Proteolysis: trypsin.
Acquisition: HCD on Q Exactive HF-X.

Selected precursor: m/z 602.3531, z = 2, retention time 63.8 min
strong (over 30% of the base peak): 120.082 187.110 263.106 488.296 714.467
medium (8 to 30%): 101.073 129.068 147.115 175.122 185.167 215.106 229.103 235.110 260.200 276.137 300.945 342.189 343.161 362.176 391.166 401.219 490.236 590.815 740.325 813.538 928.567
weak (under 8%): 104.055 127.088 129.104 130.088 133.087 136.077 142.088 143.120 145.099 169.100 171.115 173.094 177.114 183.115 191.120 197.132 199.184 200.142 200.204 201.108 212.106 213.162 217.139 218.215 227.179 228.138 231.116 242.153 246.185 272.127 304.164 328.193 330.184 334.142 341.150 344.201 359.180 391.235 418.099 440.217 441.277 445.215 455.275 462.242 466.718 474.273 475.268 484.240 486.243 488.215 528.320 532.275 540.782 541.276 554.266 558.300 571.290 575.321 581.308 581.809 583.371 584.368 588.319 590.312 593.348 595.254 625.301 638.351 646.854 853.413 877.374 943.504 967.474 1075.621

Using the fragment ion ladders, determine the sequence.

The precursor m/z of 602.3531 at charge 2+ translates to a neutral mass of 1202.692 Da.

y series from the C-terminal end, starting value H2O + H+ (19.018):
y1 147.115: +128.097 = K
y2 260.200: +113.085 = L/I
y4 488.296: +228.096 = a gap that fits D + L/I, or E + V, or M + P, or N + N (order open)
y6 714.467: +226.171 = a gap consistent with L/I + L/I
y7 813.538: +99.071 = V
y8 928.567: +115.029 = D
From the final y ion to the full peptide (MH+): 275.13 = a gap that fits F + Q, or K + M(+15.99) (order open)

b ladder, read from the N-terminal end, beginning with a proton (1.007):
b? 129.068: +128.061 = a gap that fits Q, or A + G (order open)
b? 276.137: +147.069 = F
b? 391.166: +115.029 = D
b? 490.236: +99.070 = V

Partial sequence: [gap 128.061]FDV[gap 226.171][gap 228.096]LK. L = Leu or Ile.

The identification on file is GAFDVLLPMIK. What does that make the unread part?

GA accounts for the 128.061 gap (calc. 128.059).
LL accounts for the 226.171 gap (calc. 226.168).
PM accounts for the 228.096 gap (calc. 228.093).
The peptide's calculated mass is 1202.673 Da.

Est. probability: 99%
Annotation:
* 101.07 = a2
* 104.06 = Imm-M
* 120.08 = Imm-F
* 129.07 = b2
* 129.10 = y1-H2O
* 130.09 = y1-NH3
* 147.12 = y1
* 185.17 = internal VL-CO
* 187.11 = internal DV-CO
* 199.18 = internal LL-CO
* 201.11 = internal PM-CO
* 213.16 = internal VL
* 215.11 = internal DV
* 227.18 = internal LL
* 229.10 = internal PM
* 235.11 = internal FD-CO
* 260.20 = y2
* 263.11 = internal FD
* 276.14 = b3
* 328.19 = internal DVL
* 334.14 = internal AFD
* 342.19 = internal LPM
* 362.18 = internal FDV
* 391.17 = b4
* 441.28 = internal DVLL
* 455.28 = internal LLPM
* 462.24 = a5
* 488.30 = y4
* 490.24 = b5
* 593.35 = prec-H2O^2
* 714.47 = y6
* 813.54 = y7
* 928.57 = y8